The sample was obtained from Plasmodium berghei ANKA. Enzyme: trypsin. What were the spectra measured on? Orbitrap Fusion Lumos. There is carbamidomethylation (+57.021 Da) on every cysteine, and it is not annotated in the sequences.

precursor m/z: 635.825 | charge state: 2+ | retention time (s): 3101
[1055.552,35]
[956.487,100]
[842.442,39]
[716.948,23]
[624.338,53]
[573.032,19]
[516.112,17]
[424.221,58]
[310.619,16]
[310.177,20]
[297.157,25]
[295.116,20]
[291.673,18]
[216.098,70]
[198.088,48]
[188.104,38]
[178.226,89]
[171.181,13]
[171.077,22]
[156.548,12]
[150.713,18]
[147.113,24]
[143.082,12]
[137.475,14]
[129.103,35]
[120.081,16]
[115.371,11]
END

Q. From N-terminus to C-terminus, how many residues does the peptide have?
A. Length: 11 residues.

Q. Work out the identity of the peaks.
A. y8 at 956.487, b2 at 216.098, y3 at 424.221, y5 at 624.338, b2-18 at 198.088, y7 at 842.442, a2 at 188.104, y1-18 at 129.103, y9 at 1055.552, b3-18 at 297.157, y1 at 147.113, y2 at 310.177, imm F at 120.081

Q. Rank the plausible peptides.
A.
1. NTVNAFSINYK	99%

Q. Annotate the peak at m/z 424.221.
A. The signal at m/z 424.221 corresponds to y3, namely the last 3 residues (NYK), charge 1+.

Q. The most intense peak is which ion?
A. m/z 956.487 = y8; the last 8 residues (NAFSINYK), charge 1+.

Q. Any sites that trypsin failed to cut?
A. Missed cleavages: none.

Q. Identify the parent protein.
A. ATP-dependent RNA helicase DDX60, putative (PBANKA_0418000, A0A509AKV6), residues 312 to 322.